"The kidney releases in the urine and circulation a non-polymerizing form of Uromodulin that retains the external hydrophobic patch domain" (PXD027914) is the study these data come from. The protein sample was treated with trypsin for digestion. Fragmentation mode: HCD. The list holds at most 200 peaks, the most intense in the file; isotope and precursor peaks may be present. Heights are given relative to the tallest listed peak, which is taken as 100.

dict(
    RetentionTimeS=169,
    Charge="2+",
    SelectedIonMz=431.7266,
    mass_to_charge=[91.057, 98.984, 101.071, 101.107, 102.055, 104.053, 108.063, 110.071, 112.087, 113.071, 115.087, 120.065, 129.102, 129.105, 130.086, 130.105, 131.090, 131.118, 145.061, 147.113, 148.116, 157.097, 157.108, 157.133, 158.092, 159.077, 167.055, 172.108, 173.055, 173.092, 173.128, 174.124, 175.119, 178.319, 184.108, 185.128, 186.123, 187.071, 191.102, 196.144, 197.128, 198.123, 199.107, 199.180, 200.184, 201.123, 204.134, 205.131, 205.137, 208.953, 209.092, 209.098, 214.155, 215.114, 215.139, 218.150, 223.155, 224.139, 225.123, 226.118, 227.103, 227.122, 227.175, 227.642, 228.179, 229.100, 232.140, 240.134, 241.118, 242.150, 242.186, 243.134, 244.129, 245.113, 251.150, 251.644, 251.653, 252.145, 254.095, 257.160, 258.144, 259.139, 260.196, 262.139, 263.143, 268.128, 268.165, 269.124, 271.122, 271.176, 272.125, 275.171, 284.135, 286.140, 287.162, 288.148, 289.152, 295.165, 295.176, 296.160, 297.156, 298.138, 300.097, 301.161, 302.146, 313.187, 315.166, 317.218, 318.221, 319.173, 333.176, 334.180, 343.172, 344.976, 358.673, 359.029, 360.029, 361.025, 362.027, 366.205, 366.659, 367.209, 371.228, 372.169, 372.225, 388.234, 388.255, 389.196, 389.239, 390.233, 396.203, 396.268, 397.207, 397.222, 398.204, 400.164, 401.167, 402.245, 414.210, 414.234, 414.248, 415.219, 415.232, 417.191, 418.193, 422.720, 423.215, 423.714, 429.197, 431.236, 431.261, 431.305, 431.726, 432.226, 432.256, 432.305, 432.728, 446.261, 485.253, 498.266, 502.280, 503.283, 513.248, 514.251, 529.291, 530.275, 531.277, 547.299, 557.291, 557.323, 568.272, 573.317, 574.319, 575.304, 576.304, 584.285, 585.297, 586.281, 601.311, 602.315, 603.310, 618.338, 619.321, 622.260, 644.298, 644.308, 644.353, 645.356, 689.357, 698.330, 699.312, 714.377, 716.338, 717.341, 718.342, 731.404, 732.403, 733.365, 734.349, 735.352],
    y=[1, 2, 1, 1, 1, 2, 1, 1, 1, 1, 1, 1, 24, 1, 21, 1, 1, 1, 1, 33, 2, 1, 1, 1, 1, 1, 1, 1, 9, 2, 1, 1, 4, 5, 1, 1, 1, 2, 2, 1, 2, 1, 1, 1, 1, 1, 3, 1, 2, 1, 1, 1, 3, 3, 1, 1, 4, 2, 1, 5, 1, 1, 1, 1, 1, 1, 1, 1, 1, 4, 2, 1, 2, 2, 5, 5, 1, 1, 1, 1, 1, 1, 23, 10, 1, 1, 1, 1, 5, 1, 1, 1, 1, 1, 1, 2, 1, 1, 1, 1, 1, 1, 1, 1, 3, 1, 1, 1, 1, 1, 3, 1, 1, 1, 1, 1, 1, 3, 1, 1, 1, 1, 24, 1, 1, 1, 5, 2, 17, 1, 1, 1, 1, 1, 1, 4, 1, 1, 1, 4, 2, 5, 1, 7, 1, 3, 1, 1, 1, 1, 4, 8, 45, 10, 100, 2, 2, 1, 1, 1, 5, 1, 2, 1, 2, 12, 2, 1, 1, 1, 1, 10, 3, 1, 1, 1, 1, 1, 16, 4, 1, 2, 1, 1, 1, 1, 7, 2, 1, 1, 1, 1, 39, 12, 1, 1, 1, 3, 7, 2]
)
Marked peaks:
101.107,Imm-K
102.055,Imm-E
104.053,Imm-M
112.087,Imm-R-NH3
129.102,y1-H2O
130.086,y1-NH3
130.105,y1-H2O isotope
131.090,y1-NH3 isotope
147.113,y1
148.116,y1 isotope
157.133,internal LA-CO
159.077,internal AD-CO
185.128,internal LA
187.071,internal AD
215.139,internal EL-CO
225.123,internal EL-H2O
243.134,internal EL
244.129,y2-H2O
245.113,y2-NH3
262.139,y2
263.143,y2 isotope
271.122,b2-NH3
272.125,b2-NH3 isotope
288.148,b2
289.152,b2 isotope
301.161,b5++
315.166,y3-H2O
333.176,y3
334.180,y3 isotope
358.673,b6++
366.205,y6++
389.196,a3
400.164,b3-NH3
401.167,b3-NH3 isotope
417.191,b3
418.193,b3 isotope
422.720,parent-H2O++
423.215,parent-NH3++
423.714,parent-NH3++ isotope
429.197,internal ELAD
431.726,parent++
432.226,parent++ isotope
432.728,parent++ 2nd isotope
446.261,y4
502.280,a4
503.283,a4 isotope
513.248,b4-NH3
514.251,b4-NH3 isotope
530.275,b4
531.277,b4 isotope
557.291,y5-H2O
573.317,a5
574.319,a5 isotope
575.304,y5
576.304,y5 isotope
584.285,b5-NH3
601.311,b5
602.315,b5 isotope
698.330,b6-H2O
699.312,b6-NH3
714.377,y6-NH3
716.338,b6
717.341,b6 isotope
718.342,b6 2nd isotope
731.404,y6
732.403,y6 isotope
Plausible peptides:
- MRELADK (prob. 99%)
Error: +0.9 ppm; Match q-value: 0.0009; Specificity: one end was not made by the enzyme